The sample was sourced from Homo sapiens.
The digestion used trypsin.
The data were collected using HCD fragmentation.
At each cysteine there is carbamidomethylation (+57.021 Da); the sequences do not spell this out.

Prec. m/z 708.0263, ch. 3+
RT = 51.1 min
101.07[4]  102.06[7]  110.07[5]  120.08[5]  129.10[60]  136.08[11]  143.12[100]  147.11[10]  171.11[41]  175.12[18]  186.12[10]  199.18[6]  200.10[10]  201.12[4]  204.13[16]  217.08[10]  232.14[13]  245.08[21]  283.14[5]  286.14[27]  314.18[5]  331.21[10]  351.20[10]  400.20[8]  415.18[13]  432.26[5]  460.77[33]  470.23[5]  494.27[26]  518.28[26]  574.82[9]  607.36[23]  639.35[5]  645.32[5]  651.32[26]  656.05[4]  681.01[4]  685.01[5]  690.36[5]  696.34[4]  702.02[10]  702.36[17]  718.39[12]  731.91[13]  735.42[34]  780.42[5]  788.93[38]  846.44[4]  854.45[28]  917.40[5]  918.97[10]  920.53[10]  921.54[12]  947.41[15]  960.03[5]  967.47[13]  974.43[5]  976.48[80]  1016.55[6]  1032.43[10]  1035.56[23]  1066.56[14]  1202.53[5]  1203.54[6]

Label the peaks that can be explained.
| m/z | ion |
|---|---|
| 101.07 | Q immonium |
| 102.06 | E immonium |
| 136.08 | Y immonium |
| 143.12 | a2 |
| 171.11 | b2 |
| 175.12 | y1 |
| 186.12 | int. GK |
| 217.08 | int. DE-CO |
| 232.14 | y2 |
| 245.08 | int. DE |
| 286.14 | b3 |
| 314.18 | y3-NH3 |
| 331.21 | y3 |
| 415.18 | b4 |
| 432.26 | y7++ |
| 460.77 | y8++ |
| 494.27 | y4 |
| 518.28 | y9++ |
| 574.82 | y10++ |
| 607.36 | y5 |
| 639.35 | y11++ |
| 651.32 | y17+++ |
| 702.02 | precursor-H2O+++ |
| 702.36 | precursor-NH3+++ |
| 718.39 | y6-NH3 |
| 731.91 | y13++ |
| 735.42 | y6 |
| 780.42 | y14-NH3++ |
| 788.93 | y14++ |
| 854.45 | y15++ |
| 918.97 | y16++ |
| 920.53 | y8 |
| 921.54 | y8 13C |
| 967.47 | y17-H2O++ |
| 974.43 | b9 |
| 976.48 | y17++ |
| 1035.56 | y9 |
| 1202.53 | b11 |
| 1203.54 | b11 13C |

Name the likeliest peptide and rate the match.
{"AVDEMNGKELN(+0.98)GKQIYVGR": "secure, 99%"}